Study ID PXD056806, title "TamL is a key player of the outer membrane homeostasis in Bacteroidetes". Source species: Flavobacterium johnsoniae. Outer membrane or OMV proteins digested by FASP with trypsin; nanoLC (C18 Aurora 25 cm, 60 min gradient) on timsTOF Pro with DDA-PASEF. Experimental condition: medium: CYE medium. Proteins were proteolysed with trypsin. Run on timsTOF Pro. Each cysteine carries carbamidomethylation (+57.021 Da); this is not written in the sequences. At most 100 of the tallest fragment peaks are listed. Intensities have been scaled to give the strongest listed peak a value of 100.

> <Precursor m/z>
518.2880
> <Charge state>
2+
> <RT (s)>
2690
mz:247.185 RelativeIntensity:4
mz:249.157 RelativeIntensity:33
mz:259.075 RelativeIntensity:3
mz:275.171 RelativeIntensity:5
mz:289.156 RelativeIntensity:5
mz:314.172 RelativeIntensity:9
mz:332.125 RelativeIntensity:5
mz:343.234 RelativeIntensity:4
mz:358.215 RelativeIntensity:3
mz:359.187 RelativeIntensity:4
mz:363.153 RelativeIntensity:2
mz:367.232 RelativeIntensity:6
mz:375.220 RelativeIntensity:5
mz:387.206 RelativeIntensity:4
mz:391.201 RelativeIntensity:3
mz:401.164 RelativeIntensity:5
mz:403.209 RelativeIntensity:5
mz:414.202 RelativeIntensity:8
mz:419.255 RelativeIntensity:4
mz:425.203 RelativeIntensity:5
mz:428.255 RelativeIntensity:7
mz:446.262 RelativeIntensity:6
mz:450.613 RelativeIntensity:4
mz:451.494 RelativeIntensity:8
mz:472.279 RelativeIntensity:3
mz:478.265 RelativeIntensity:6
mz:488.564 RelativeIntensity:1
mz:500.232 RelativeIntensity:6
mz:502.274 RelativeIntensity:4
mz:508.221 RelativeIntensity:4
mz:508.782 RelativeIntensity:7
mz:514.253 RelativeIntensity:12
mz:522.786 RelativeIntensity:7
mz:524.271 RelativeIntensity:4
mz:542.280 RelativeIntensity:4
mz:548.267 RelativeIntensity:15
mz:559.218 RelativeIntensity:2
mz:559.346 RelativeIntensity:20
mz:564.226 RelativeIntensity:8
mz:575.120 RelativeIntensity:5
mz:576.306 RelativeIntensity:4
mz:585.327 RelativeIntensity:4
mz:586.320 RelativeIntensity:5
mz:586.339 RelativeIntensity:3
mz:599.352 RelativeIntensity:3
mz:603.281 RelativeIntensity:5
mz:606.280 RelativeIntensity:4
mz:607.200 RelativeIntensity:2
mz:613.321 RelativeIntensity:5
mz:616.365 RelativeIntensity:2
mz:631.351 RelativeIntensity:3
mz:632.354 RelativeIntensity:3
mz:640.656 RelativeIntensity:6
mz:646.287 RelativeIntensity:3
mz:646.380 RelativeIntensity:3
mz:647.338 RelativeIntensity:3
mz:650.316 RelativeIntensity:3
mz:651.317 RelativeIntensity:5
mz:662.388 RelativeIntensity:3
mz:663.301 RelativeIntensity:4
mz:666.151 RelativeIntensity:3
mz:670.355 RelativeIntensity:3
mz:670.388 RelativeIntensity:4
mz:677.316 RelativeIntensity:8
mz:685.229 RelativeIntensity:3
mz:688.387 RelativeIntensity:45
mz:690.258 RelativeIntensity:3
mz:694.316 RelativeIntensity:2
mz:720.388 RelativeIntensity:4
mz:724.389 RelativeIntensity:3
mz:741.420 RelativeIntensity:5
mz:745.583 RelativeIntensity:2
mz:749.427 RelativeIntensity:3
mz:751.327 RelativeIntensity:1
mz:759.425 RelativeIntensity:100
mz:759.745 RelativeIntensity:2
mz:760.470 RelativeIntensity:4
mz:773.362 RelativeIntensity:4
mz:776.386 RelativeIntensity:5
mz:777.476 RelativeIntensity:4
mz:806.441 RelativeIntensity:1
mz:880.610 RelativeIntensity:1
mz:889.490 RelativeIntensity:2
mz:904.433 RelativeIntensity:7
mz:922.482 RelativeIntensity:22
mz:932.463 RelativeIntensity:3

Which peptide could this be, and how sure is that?
LYAEIAEVK
Match probability: 99%
Also possible: n/a

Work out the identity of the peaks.
y_3 +EVK (375.22) | y_4 +A (446.26) | y_5 +I (559.35) | y_6 +E (688.39) | y_7 +A (759.43) | y_8 +Y (922.48) | y_4-H2O (428.26) | y_7-H2O (741.42) | a_2 (249.16) | internal AEI (314.17)

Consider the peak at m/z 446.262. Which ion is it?
The m/z 446.262 peak is y_4, meaning the last 4 residues (AEVK), charge 1+.

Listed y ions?
y3, y4, y5, y6, y7 and y8.